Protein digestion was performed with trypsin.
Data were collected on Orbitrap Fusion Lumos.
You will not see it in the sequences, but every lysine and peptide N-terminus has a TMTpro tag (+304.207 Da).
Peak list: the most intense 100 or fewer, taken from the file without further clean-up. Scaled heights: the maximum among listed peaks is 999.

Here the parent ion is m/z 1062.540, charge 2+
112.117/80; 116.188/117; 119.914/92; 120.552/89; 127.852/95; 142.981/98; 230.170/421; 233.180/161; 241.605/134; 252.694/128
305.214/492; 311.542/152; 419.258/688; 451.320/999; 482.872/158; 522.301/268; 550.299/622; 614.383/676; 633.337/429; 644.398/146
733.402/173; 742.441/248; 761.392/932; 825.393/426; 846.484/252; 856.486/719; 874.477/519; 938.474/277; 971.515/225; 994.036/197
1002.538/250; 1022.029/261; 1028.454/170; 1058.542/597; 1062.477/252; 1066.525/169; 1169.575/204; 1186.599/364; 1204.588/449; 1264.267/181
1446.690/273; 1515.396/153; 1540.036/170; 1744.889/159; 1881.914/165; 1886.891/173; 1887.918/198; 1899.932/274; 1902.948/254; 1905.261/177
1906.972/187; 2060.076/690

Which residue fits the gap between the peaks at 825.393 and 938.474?
The observed gap, 113.081, agrees with the residue mass of leucine or isoleucine (L/I), 113.084.

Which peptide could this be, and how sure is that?
NMM[+15.9949]QIQSDNQYK
Match probability: 98%

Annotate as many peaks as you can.
  305.214 tag ion
  419.258 b1
  451.320 y1
  522.301 a2
  550.299 b2
  614.383 y2
  633.337 b3-CH4SO
  742.441 y3
  761.392 b4-CH4SO
  825.393 b4
  856.486 y4
  874.477 b5-CH4SO
  938.474 b5
  971.515 y5
  1002.538 b6-CH4SO
  1058.542 y6
  1066.525 b6
  1169.575 y7-NH3
  1186.599 y7
  1204.588 b8-CH4SO
  1446.690 b10-CH4SO

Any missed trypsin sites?
No missed cleavages.